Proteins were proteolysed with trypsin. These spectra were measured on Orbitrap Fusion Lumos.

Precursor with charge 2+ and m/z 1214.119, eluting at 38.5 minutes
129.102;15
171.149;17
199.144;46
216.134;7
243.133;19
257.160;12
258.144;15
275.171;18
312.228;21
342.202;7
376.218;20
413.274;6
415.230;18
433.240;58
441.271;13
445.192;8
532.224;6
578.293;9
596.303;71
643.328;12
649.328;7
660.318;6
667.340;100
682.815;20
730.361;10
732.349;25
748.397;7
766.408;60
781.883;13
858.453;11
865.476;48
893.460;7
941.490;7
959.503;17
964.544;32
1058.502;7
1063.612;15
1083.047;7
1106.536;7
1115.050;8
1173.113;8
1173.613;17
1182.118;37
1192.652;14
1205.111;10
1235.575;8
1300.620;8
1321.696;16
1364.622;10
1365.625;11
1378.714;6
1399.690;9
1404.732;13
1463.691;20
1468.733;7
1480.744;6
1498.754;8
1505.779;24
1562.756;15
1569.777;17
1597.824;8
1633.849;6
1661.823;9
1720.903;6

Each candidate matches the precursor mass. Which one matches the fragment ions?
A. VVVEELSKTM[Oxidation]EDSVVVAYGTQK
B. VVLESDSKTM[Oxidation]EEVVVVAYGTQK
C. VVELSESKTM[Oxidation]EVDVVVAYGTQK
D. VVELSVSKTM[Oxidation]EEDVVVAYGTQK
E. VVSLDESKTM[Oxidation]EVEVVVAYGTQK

(B)
In terms of matched b and y ions, the counts are 15 for A, 31 for B, 16 for C, 16 for D and 25 for E.

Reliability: 0.99
Assignments:
275.17 → y2
376.22 → y3
433.24 → y4
596.30 → y5
667.34 → y6
766.41 → y7
865.48 → y8
964.54 → y9
1063.61 → y10
1192.65 → y11
1321.70 → y12
1468.73 → y13
1569.78 → y14
1058.50 → y19^2
1115.05 → y20^2
199.14 → b2
312.23 → b3
441.27 → b4
643.33 → b6
730.36 → b7
858.45 → b8
959.50 → b9
1106.54 → b10
1235.58 → b11
1364.62 → b12
682.82 → b12^2
1463.69 → b13
732.35 → b13^2
1562.76 → b14
781.88 → b14^2
1661.82 → b15
129.10 → y1-H2O
257.16 → y2-H2O
258.14 → y2-NH3
415.23 → y4-H2O
578.29 → y5-H2O
649.33 → y6-H2O
748.40 → y7-H2O
1404.73 → y13-CH4SO
1505.78 → y14-CH4SO
1720.90 → y16-CH4SO
1083.05 → y20-CH4SO^2
941.49 → b9-H2O
1300.62 → b12-CH4SO
1399.69 → b13-CH4SO
1498.75 → b14-CH4SO
1597.82 → b15-CH4SO
171.15 → a2
413.27 → a4
1182.12 → parent-CH4SO^2
1205.11 → parent-H2O^2
216.13 → int SK
243.13 → int LE
342.20 → int VLE
445.19 → int LESD
1365.63 → b12 13C